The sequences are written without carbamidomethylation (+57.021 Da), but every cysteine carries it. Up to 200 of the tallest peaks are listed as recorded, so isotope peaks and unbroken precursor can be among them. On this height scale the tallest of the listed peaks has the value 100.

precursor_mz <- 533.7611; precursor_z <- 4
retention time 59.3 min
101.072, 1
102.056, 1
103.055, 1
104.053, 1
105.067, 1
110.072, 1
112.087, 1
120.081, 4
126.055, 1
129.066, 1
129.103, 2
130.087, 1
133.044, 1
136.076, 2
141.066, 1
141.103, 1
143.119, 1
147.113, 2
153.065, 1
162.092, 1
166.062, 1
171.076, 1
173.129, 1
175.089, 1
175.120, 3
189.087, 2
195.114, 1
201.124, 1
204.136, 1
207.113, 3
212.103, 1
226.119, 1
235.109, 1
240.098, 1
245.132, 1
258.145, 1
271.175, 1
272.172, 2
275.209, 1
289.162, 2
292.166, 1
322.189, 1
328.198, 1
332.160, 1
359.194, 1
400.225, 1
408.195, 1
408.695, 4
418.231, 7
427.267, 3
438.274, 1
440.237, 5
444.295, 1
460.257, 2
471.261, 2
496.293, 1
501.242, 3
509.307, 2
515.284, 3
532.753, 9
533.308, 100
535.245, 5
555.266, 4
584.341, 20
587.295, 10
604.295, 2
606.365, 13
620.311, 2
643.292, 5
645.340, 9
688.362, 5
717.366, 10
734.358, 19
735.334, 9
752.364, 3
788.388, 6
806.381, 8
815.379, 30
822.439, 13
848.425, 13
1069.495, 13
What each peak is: b6 734.358, y9 1069.495, y7 822.439, y5 606.365, b5 587.295, y11++ 643.292, imm F 120.081, b4 427.267, y1-H2O 129.103, y4 509.307, int(PAYK) 460.257, imm Y 136.076, y1 147.113, b3 328.198, y3 438.274, y2 275.209, int(PAY) 332.160, y1-NH3 130.087, y6-H2O++ 359.194, imm C(cam) 133.044, imm E 102.056, imm Q 101.072
Proposed peptide: KAQVCFLSESCSEPAYKK (firm, 99%)
Modified residues: only the fixed ones | Precursor mass error: +3.5 ppm | Matched intensity: 25% | Cleavages seen: 12 of 17 | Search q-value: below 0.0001 | Taxon: Toxoplasma gondii | Precursor neutral mass: 2131.015 Da

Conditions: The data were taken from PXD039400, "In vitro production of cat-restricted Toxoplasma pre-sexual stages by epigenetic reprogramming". Organisms in this study: Homo sapiens and Toxoplasma gondii RH. The peptides result from digestion with trypsin. The mass spectrometer used for acquisition was Q Exactive HF.